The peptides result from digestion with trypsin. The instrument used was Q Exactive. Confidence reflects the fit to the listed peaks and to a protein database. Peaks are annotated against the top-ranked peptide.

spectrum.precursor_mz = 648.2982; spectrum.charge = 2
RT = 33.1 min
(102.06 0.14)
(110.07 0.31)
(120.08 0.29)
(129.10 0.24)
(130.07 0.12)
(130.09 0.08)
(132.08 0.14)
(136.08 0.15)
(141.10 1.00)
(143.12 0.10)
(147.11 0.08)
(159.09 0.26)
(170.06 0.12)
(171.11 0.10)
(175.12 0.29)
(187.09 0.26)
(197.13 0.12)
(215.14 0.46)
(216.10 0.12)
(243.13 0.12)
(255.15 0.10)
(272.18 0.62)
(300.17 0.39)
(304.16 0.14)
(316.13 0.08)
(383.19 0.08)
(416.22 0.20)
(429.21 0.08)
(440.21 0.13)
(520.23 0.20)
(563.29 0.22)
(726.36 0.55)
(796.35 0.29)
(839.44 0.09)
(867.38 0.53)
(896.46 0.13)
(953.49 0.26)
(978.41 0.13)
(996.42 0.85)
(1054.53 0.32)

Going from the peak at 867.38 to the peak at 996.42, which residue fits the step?
The spacing comes out at 129.04. That corresponds to glutamate (E), residue mass 129.04.

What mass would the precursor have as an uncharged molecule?
The calculation (m/z − 1.00728) × 2 returns 1294.582 Da.

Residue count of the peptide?
Residues: 10.

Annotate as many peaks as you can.
175.12 = y(1), 304.16 = y(2), 520.23 = y(4), 796.35 = y(6), 867.38 = y(7), 996.42 = y(8), 300.17 = b(2), 429.21 = b(3), 978.41 = y(8)-H2O, 272.18 = a(2), 316.13 = int WE, 102.06 = E immonium, 120.08 = F immonium, 159.09 = W immonium

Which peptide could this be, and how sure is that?
LWEAFESEER 0.99
Apparently also in the isolation window: ELTGGIYFGSPR, 2+, precursor 648.83. Ions: 243.13 = b(2), 416.22 = y(4), 563.29 = y(5), 726.36 = y(6), 839.44 = y(7), 896.46 = y(8), 953.49 = y(9), 1054.53 = y(10)